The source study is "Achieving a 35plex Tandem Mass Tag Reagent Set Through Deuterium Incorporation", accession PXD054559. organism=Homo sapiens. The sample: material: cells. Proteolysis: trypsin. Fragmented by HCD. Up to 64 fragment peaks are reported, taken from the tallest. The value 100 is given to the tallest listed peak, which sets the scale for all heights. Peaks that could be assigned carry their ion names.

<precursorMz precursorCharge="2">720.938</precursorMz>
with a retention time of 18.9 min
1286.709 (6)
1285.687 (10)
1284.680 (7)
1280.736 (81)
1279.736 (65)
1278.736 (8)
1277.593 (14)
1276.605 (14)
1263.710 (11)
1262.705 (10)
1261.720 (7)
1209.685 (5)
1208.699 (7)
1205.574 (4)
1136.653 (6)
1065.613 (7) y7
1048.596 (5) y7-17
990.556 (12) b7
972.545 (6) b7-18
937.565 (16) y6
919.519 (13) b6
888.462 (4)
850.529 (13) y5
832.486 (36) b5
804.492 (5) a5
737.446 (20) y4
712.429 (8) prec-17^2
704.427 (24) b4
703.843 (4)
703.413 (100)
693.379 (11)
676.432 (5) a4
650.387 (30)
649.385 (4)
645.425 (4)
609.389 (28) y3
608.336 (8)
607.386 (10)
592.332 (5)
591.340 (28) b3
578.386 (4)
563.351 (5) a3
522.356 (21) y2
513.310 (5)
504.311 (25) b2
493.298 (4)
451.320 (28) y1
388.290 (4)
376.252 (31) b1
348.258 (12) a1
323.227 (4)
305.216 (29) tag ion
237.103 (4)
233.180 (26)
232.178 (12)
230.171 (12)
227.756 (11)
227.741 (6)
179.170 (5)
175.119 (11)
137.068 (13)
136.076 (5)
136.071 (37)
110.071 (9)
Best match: (tmtpro)-AQSLQSAK(tmtpro)
Chance of being right: 99%
PTMs: a TMTpro tag on the N-terminus and a TMTpro tag on K8
Cleavages seen: 7 of 7
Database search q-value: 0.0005
Observed mass: 1439.861 Da